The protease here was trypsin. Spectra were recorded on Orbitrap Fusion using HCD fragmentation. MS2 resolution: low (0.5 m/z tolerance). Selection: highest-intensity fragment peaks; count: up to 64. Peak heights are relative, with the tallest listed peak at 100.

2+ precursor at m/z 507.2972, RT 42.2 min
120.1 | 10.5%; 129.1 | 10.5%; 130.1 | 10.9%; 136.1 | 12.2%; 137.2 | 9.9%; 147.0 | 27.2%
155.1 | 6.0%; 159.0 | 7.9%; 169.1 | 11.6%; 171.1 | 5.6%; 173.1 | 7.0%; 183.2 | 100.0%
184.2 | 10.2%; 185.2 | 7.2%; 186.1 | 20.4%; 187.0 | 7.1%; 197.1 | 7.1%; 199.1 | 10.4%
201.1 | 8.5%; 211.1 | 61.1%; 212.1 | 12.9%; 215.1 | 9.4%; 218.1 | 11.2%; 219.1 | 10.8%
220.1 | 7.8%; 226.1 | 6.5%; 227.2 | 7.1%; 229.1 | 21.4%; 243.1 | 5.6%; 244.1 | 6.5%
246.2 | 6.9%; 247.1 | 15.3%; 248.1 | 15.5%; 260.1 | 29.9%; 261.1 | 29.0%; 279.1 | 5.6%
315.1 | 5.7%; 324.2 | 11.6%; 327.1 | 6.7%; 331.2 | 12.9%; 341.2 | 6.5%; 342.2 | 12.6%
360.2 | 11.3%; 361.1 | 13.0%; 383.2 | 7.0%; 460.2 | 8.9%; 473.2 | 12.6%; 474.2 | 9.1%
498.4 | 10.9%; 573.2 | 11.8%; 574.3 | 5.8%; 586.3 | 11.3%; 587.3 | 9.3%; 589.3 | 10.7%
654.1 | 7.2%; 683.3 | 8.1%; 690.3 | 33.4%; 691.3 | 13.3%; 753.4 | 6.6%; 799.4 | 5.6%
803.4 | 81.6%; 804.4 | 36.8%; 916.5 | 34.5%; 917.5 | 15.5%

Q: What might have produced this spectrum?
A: PLLTEELAK
Assignment confidence: 0.99

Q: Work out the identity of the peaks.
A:
129.1 y1-H2O
147.0 y1
183.2 a2
201.1 y2-NH3
211.1 b2
218.1 y2
324.2 b3
331.2 y3
460.2 y4
498.4 prec-H2O^2+
589.3 y5
683.3 b6
690.3 y6
691.3 y6 M+1
803.4 y7
804.4 y7 M+1
916.5 y8
917.5 y8 M+1

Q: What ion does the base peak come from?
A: The peak at m/z 183.2 is assigned to a2, which represents the first 2 residues (PL), charge 1+, minus CO.